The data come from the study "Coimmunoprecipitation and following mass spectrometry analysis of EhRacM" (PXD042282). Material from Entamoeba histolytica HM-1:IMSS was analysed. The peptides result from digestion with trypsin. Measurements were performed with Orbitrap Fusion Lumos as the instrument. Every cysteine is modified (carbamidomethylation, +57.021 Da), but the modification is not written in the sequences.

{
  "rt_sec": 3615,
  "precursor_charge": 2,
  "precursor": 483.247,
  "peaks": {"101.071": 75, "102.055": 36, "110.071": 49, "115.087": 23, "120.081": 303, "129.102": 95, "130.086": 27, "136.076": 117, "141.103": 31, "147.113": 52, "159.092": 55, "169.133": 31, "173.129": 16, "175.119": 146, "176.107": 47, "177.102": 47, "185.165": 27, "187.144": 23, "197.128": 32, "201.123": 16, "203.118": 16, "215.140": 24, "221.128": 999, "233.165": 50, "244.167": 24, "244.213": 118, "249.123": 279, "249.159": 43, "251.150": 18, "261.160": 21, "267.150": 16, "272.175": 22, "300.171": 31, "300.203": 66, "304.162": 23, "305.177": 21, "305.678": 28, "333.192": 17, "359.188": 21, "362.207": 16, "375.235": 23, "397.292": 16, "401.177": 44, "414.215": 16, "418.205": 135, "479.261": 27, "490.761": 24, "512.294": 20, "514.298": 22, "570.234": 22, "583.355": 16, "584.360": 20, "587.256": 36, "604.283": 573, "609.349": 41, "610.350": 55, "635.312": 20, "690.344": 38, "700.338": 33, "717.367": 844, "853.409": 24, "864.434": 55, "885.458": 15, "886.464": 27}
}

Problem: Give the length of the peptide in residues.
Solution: It contains 7 residues.

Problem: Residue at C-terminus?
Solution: R (arginine).

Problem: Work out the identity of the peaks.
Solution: 175.119 is y(1), 304.162 is y(2), 418.205 is y(3), 604.283 is y(4), 717.367 is y(5), 359.188 is y(5)^2+, 864.434 is y(6), 249.123 is b(2), 362.207 is b(3), 401.177 is y(3)-17, 587.256 is y(4)-17, 700.338 is y(5)-17, 221.128 is a(2), 233.165 is int FL-28, 261.160 is int FL, 272.175 is int LW-28, 300.171 is int LW, 414.215 is int LWN, 102.055 is immonium E, 120.081 is immonium F, 159.092 is immonium W

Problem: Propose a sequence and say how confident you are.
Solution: TFLWNER - 0.99